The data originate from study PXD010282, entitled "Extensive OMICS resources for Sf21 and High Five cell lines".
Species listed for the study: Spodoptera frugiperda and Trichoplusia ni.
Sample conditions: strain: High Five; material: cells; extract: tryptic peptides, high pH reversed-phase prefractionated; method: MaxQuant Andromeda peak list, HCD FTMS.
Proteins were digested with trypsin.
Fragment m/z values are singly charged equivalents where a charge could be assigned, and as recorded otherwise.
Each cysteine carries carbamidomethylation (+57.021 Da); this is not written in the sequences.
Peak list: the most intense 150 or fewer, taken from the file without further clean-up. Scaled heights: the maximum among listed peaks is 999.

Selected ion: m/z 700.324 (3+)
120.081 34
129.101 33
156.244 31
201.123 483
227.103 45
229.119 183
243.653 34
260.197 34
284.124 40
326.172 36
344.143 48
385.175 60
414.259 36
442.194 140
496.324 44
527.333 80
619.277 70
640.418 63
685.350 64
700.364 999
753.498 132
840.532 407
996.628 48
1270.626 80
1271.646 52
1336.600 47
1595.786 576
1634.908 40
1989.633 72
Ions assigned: imm. F at 120.08, y1-H2O at 129.10, a2 at 201.12, int(PE) at 227.10, b2 at 229.12, y2 at 260.20, int(PEV) at 326.17, b3 at 344.14, y4 at 496.32, y11^2 at 685.35, y10 at 1270.63, y13 at 1595.79
Suggested sequence: DLDCPEVTMEHFEHVLK
Match probability: 0.90
Close rivals: none found
Modifications: only the fixed ones; Chemical formula: C91H139N23O30S2; Calculated monoisotopic mass: 2097.9500 Da; Matched intensity: 41%; Backbone bonds with an ion: 7 of 16; Precursor neutral mass: 2097.950 Da; Order not shown by the fragments: D1-L2, P5-E6, T8-E13, H14-V15, L16-K17